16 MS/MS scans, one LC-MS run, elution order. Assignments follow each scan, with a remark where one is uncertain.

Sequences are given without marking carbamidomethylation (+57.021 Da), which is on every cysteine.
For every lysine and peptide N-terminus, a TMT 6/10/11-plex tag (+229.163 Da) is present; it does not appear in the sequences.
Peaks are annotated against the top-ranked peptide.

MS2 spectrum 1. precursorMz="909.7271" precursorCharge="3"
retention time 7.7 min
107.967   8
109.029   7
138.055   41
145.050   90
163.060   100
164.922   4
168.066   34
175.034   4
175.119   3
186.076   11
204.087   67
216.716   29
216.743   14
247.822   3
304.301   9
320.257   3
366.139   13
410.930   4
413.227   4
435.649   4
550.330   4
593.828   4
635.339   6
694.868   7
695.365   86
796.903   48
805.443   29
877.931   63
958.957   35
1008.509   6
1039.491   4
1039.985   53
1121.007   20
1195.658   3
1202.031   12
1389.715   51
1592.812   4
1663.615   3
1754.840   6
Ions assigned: nothing assigned
Leading candidate: unassigned

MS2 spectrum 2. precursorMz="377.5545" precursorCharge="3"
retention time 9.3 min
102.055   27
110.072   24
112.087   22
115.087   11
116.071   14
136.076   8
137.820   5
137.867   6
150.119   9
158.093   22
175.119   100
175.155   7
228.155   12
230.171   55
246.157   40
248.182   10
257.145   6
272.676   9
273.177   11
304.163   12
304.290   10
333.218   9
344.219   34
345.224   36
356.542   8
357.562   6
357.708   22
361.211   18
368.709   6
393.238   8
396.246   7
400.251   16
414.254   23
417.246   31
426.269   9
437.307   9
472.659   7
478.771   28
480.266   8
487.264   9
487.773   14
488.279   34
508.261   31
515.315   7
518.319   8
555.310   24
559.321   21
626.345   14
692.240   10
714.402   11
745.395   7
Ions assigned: 102.055 is immonium E | 112.087 is immonium R-NH3 | 158.093 is y1-NH3 | 175.119 is y1 | 230.171 is whole tag | 304.163 is y2 | 357.708 is b4^2 | 414.254 is b5^2 | 417.246 is y3 | 478.771 is b6^2 | 488.279 is y4 | 515.315 is b2 | 626.345 is b3-NH3 | 714.402 is b4 | 745.395 is y6
Leading candidate: REQALER (90%)
PTMs: only the fixed ones

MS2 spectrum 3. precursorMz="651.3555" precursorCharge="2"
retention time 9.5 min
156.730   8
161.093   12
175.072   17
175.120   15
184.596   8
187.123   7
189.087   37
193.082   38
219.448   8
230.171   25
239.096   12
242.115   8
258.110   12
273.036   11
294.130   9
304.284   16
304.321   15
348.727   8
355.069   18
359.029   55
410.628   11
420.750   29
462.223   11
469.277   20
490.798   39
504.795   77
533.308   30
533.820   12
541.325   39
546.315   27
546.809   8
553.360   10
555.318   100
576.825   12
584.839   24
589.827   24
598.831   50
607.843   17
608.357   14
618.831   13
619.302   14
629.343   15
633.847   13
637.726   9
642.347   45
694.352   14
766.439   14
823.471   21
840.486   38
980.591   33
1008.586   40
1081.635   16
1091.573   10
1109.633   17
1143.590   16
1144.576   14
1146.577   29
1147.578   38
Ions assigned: nothing assigned
Leading candidate: unassigned

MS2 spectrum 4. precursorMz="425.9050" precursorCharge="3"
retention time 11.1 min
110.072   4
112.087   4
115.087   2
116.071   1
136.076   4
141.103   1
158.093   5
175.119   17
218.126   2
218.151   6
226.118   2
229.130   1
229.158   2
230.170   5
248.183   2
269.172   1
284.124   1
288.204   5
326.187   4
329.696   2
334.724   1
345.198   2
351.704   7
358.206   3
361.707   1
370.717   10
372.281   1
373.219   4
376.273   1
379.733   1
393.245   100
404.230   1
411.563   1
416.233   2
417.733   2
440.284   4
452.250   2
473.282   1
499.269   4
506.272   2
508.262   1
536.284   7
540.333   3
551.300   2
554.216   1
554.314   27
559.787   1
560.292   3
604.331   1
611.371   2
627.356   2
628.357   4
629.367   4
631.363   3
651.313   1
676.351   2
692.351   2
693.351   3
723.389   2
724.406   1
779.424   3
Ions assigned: 112.087 is immonium R-NH3 | 136.076 is immonium Y | 158.093 is y1-NH3 | 175.119 is y1 | 229.158 is b2^2 | 230.170 is whole tag | 269.172 is b3-NH3^2 | 284.124 is PAD internal | 361.707 is b5-H2O^2 | 370.717 is b5^2 | 373.219 is y3 | 440.284 is b2-NH3 | 452.250 is b6^2 | 536.284 is y4 | 551.300 is b8^2 | 651.313 is y5
Leading candidate: ARPADYPTR (60%)

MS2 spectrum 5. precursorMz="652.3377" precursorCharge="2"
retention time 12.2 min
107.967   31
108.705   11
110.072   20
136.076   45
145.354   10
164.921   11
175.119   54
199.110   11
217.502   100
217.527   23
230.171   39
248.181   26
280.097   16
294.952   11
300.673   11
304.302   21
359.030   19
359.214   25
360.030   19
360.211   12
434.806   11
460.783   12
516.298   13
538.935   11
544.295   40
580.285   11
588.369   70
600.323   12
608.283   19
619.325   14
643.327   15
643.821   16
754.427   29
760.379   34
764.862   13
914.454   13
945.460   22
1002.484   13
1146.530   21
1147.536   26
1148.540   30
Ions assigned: 175.119 is y1 | 230.171 is whole tag | 359.214 is b1 | 516.298 is a3 | 544.295 is b3 | 643.327 is precursor-H2O^2 | 643.821 is precursor-NH3^2 | 754.427 is b5 | 760.379 is y6 | 914.454 is b6 | 945.460 is y8
Leading candidate: EGQPICSQR (65%)

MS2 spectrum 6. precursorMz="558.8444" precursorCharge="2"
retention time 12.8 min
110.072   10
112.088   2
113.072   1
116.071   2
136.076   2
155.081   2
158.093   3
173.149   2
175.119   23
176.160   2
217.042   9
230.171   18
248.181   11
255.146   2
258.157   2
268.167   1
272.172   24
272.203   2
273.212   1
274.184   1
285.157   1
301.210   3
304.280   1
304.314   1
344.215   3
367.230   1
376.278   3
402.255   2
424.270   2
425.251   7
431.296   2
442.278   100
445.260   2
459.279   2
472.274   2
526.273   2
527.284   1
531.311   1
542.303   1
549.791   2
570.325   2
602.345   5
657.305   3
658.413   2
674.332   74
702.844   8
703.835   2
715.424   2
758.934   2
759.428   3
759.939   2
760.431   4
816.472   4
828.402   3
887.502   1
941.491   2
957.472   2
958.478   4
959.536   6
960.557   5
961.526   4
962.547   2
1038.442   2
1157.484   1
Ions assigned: 230.171 is whole tag | 273.212 is a1 | 301.210 is b1 | 376.278 is y1 | 402.255 is b2 | 459.279 is b3 | 658.413 is y4 | 715.424 is y5 | 816.472 is y6
Leading candidate: ATGPGQK (35%)

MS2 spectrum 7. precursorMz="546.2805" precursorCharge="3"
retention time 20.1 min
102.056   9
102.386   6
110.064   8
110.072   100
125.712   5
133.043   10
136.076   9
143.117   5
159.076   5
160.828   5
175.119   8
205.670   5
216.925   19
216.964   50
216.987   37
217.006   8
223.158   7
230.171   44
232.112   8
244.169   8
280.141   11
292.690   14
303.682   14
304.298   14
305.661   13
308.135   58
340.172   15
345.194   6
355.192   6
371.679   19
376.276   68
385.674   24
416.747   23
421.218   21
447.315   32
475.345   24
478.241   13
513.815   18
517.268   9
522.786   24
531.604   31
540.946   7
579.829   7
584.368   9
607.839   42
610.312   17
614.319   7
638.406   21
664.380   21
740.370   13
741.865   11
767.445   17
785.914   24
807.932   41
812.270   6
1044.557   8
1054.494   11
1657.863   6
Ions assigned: nothing assigned
Leading candidate: unidentified

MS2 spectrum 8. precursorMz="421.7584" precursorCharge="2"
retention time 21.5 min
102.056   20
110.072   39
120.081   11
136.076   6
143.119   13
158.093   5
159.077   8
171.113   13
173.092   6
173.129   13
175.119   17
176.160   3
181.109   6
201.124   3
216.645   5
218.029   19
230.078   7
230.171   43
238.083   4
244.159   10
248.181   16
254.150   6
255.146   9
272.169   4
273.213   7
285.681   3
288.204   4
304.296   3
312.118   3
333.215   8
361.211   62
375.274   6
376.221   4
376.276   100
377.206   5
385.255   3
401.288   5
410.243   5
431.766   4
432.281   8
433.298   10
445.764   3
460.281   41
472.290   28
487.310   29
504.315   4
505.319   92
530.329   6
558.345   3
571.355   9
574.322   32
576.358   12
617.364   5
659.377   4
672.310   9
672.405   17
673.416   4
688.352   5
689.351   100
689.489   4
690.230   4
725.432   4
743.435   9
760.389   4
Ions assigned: nothing assigned
Leading candidate: not identified

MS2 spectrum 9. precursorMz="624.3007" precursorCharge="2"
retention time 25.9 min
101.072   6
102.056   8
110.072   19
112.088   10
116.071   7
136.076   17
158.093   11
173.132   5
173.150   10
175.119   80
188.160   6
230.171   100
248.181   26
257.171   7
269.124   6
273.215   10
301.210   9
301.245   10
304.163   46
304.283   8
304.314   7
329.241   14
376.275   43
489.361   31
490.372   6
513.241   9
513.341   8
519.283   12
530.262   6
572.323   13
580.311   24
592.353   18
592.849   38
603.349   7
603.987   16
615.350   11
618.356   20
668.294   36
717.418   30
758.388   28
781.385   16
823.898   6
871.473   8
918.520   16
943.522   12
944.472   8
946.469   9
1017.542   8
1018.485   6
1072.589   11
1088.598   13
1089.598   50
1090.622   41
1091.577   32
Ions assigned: 102.056 is immonium E | 112.088 is immonium R-NH3 | 136.076 is immonium Y | 158.093 is y1-NH3 | 175.119 is y1 | 230.171 is whole tag | 304.163 is y2 | 580.311 is y4 | 668.294 is b3 | 781.385 is b4
Leading candidate: YCDLYER (60%)

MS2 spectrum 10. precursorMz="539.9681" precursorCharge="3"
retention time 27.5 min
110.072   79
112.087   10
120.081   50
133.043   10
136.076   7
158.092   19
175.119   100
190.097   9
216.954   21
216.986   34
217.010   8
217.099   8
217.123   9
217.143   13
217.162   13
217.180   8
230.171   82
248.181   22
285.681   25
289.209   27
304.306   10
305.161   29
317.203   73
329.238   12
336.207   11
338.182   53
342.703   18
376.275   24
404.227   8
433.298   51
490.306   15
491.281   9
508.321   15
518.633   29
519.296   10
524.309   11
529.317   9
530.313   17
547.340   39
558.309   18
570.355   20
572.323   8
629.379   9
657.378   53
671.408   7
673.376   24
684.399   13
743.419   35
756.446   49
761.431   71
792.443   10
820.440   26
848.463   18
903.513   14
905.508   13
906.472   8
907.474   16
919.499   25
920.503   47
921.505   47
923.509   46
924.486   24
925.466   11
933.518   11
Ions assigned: nothing assigned
Leading candidate: unknown

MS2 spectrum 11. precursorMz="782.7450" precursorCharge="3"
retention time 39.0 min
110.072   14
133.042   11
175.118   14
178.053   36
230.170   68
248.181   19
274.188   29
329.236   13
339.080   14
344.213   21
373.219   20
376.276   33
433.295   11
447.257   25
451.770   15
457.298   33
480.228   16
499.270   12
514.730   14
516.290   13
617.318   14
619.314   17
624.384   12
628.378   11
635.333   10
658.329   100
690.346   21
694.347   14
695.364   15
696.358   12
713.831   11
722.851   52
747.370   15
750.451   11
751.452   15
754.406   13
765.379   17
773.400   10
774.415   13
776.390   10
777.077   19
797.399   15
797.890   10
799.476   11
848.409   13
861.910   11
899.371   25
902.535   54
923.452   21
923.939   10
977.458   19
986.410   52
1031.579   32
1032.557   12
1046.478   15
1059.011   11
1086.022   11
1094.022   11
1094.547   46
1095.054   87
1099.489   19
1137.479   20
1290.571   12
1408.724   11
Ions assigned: nothing assigned
Leading candidate: no peptide assigned

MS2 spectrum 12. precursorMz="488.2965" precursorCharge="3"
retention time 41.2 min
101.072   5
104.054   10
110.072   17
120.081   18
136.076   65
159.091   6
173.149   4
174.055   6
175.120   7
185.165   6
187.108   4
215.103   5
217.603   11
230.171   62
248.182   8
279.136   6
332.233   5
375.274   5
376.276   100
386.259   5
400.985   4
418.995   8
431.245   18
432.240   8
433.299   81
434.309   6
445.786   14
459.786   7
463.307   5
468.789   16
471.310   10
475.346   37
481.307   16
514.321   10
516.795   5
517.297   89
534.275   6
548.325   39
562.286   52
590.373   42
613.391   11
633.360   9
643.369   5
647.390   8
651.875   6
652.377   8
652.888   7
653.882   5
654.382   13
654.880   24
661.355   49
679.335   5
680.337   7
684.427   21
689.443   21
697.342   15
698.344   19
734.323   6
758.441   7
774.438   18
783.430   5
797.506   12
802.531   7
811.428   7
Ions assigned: nothing assigned
Leading candidate: unknown

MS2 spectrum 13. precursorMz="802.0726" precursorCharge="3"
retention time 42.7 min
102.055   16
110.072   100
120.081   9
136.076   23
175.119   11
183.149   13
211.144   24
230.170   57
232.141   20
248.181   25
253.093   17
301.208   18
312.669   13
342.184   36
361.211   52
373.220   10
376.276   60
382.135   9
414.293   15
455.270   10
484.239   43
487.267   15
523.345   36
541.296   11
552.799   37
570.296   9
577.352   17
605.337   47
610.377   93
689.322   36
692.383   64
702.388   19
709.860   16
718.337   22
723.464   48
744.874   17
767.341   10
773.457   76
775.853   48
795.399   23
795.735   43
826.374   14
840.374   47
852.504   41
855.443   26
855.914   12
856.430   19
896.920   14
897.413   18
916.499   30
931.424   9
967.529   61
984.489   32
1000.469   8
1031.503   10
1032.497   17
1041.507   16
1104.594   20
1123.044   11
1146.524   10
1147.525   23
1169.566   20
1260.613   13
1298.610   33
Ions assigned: nothing assigned
Leading candidate: not identified
Seems to contain ions of: ALYDYEGQEHDELSFK/3 at m/z 801.40, with 376.276 is y1 | 414.293 is b2 | 523.345 is y2 | 577.352 is b3 | 610.377 is y3 | 692.383 is b4 | 723.464 is y4 | 852.504 is y5 | 855.443 is b5 | 967.529 is y6 | 984.489 is b6 | 1041.507 is b7 | 1104.594 is y7 | 1169.566 is b8 | 1298.610 is b9

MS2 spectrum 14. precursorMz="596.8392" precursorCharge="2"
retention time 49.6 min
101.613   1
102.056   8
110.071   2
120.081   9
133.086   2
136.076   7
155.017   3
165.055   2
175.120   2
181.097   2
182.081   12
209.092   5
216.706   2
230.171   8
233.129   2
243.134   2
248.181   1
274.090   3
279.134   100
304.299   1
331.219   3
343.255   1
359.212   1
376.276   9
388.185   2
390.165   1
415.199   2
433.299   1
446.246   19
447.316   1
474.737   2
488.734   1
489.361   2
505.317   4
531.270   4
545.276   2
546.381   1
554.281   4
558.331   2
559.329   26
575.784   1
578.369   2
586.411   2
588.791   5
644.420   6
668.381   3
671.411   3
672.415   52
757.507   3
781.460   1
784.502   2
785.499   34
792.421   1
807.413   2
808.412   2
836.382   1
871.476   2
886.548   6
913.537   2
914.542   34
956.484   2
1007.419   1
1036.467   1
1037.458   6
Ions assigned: nothing assigned
Leading candidate: unassigned

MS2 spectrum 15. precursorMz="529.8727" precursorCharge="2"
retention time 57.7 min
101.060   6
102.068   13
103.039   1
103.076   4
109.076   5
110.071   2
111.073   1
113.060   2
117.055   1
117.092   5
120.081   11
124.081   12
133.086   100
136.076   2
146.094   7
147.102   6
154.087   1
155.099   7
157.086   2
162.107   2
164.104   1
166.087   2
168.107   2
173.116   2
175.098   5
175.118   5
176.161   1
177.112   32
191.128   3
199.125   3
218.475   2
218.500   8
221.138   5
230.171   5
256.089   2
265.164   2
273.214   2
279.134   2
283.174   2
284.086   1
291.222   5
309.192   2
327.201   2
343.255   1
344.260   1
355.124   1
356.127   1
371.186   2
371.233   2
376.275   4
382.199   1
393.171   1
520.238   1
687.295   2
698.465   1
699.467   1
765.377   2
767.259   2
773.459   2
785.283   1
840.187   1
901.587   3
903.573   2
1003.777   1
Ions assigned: nothing assigned
Leading candidate: none found

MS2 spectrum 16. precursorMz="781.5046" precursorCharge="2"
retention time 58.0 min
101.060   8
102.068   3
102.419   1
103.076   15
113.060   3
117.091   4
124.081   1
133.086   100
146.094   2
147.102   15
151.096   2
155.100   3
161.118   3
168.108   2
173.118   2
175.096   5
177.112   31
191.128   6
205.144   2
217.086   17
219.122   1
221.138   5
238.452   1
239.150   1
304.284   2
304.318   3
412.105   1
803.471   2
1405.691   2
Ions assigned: nothing assigned
Leading candidate: unknown

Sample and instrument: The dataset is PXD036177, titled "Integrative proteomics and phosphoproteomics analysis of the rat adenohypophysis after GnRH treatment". The sample material stems from Rattus norvegicus. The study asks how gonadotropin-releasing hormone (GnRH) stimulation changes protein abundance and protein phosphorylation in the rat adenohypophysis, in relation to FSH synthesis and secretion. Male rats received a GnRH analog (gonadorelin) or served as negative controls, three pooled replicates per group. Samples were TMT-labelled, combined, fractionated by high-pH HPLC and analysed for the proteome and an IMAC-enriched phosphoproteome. Experimental condition: material: adenohypophysis; multiplexed conditions: negative control and GnRH (gonadorelin) treated. Digest: trypsin. MS instrument: Q Exactive HF | fragmentation: HCD.